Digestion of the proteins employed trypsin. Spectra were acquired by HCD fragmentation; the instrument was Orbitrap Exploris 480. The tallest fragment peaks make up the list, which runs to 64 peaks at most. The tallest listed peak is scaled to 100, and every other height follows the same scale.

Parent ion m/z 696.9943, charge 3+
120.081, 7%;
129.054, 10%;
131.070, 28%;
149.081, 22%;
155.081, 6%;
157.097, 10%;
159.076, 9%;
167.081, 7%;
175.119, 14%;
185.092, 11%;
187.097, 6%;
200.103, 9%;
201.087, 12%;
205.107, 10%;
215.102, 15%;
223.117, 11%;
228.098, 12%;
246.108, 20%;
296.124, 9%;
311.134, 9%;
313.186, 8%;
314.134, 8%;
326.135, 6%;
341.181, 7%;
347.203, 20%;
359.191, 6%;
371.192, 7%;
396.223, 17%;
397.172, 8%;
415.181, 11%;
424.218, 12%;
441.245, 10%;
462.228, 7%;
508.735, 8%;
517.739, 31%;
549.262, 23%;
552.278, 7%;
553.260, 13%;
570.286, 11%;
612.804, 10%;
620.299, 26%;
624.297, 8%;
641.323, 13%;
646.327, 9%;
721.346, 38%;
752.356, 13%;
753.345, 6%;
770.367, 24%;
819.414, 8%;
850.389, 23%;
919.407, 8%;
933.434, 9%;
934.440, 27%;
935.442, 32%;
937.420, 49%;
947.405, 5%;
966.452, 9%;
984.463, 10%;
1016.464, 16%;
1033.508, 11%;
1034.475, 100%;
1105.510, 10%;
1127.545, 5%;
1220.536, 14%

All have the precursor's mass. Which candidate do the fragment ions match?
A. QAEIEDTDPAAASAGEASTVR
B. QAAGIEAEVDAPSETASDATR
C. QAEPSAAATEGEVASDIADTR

B, that is, QAAGIEAEVDAPSETASDATR. b and y ions matched to peaks: 2 for A, 19 for B and 4 for C.

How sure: firm, 99%
Explained peaks:
- y10, 1034.475
- y9, 937.420
- y7, 721.346
- y10^2+, 517.739
- y6, 620.299
- b8, 770.367
- y5, 549.262
- y8, 850.389
- y3, 347.203
- y10-H2O, 1016.464
- internal-VD, 215.102
- y12, 1220.536
- y1, 175.119
- y11^2+, 553.260
- b7, 641.323
- b8-H2O, 752.356
- b5-NH3, 424.218
- internal-EA, 201.087
- internal-PS, 185.092
- b6, 570.286
- internal-AEVD, 415.181
- internal-PS-CO, 157.097
- b10, 984.463
- b5, 441.245
- y11, 1105.510
- b4-NH3, 311.134
- b10-H2O, 966.452
- internal-AS, 159.076
- internal-PSE-H2O, 296.124
- b2, 200.103
- internal-PSE, 314.134
- internal-AAGI, 313.186
- y10-H2O^2+, 508.735
- y9-H2O, 919.407
- b7-NH3, 624.297
- b6-H2O, 552.278
- internal-AGIE, 371.192
- internal-PS-H2O, 167.081
- y4, 462.228
- b8-NH3, 753.345